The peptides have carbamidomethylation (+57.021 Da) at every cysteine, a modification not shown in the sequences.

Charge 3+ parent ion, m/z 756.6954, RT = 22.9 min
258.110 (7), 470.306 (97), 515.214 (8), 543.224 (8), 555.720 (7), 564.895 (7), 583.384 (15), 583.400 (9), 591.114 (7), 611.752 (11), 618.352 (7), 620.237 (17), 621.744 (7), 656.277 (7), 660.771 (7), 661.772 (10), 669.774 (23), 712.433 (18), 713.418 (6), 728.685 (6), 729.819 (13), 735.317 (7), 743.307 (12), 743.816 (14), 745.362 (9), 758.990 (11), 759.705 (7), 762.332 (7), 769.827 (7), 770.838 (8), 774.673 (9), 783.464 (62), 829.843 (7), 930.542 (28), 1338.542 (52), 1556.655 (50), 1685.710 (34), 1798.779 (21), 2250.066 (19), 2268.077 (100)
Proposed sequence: EQGM(ox)EDKFEEVFAEIPVVR
How sure: 0.90
PTMs: oxidation on M4 | Formula: C100H154N24O34S | Calculated mass: 2267.0780 Da | Matched intensity: 72% | Backbone bonds with an ion: 8 of 18 | Precursor neutral mass: 2267.064 Da
Fragment ions: 258.110 b2; 470.306 y4; 555.720 b9(2+); 583.400 y5; 620.237 b10(2+); 660.771 b11-18(2+); 669.774 b11(2+); 712.433 y6; 743.307 b12(2+); 769.827 b13-18(2+); 783.464 y7; 930.542 y8; 1338.542 b11; 1556.655 b13; 1685.710 b14; 1798.779 b15; 2268.077 p

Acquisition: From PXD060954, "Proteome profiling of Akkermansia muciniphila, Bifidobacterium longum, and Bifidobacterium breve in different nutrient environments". Sample origin: Akkermansia muciniphila ATCC BAA-835. Sample conditions: strain: ATCC BAA-835; treatment: monoculture; medium: BHI base medium; material: cell pellet; time: 24 h. Proteolysis: trypsin. The peptides were measured on timsTOF Pro.